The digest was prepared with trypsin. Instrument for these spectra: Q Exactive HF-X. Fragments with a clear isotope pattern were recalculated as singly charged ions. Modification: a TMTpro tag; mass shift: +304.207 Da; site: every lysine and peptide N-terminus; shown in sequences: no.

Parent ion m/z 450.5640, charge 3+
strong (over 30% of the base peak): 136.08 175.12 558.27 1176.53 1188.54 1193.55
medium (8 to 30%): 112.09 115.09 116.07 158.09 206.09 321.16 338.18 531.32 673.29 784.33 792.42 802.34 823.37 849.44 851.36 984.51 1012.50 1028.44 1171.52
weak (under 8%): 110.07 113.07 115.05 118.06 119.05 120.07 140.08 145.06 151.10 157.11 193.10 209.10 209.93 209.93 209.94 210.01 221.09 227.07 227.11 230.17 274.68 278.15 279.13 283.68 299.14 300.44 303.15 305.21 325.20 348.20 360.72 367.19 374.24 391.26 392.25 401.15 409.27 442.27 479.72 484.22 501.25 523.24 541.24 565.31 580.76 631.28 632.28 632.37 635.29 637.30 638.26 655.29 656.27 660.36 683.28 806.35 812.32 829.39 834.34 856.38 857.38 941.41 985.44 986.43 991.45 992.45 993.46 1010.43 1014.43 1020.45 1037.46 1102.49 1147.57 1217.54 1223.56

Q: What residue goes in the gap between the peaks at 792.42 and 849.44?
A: The spacing of 57.02 matches glycine (G), whose residue mass is 57.02.

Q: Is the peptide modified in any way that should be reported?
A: Negative.

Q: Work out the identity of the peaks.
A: Imm-R-NH3 at 112.09 | Imm-Y at 136.08 | y1-H2O at 157.11 | y1-NH3 at 158.09 | y1 at 175.12 | internal GY-CO at 193.10 | internal GY at 221.09 | b2 2+ at 274.68 | cleaved tag at 305.21 | y2-NH3 at 321.16 | y2 at 338.18 | b1 at 392.25 | y7 2+ at 479.72 | y3-NH3 at 484.22 | y3 at 501.25 | b2-NH3 at 531.32 | y4-NH3 at 541.24 | y4 at 558.27 | y5-H2O at 655.29 | y5-NH3 at 656.27 | b3-NH3 at 660.36 | y5 at 673.29 | y6-H2O at 784.33 | b4 at 792.42 | y6 at 802.34 | b5 at 849.44 | y7-NH3 at 941.41 | a6 at 984.51 | b6 at 1012.50

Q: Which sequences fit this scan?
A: SREDGYYR (99%)

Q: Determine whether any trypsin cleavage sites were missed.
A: The count is 1, after R2.

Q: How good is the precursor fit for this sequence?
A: The calculated m/z equals 450.5638; accordingly, the error equals +0.4 ppm.